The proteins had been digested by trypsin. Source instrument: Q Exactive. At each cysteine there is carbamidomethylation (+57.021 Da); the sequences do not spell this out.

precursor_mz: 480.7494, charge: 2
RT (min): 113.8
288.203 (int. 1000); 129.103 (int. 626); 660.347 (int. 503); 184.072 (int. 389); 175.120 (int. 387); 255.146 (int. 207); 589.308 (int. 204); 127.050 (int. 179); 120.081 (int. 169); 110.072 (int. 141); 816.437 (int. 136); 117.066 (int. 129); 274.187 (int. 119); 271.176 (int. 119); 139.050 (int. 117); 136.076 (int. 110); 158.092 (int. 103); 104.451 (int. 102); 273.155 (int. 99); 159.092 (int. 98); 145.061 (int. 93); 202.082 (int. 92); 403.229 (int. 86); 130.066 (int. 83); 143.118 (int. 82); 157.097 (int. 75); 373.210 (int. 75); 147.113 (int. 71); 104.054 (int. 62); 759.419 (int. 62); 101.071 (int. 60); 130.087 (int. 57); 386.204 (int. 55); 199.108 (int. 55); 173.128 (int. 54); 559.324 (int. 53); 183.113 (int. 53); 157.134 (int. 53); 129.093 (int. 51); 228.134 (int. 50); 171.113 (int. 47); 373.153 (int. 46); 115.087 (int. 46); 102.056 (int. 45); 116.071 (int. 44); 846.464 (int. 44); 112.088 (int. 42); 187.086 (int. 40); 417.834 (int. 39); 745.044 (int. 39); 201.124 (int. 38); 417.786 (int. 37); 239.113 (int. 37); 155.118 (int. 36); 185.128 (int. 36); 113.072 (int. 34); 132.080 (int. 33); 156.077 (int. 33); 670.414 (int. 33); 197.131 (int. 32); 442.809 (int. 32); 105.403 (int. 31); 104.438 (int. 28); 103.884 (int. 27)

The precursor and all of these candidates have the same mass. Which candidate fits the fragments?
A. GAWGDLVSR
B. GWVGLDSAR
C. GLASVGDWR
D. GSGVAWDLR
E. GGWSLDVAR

Answer: D

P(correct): 99%
Annotated peaks: 175.120 (y1+) | 288.203 (y2+) | 403.229 (y3+) | 589.308 (y4+) | 660.347 (y5+) | 759.419 (y6+) | 816.437 (y7+) | 145.061 (b2+) | 202.082 (b3+) | 158.092 (y1-NH3+) | 271.176 (y2-NH3+) | 386.204 (y3-NH3+) | 127.050 (b2-H2O+) | 184.072 (b3-H2O+) | 117.066 (a2+) | 129.103 (int(GV-CO)) | 143.118 (int(VA-CO)) | 157.097 (int(GV)) | 171.113 (int(VA)) | 228.134 (int(GVA)) | 373.153 (int(AWD)) | 112.088 (R-NH3 immonium) | 159.092 (W immonium)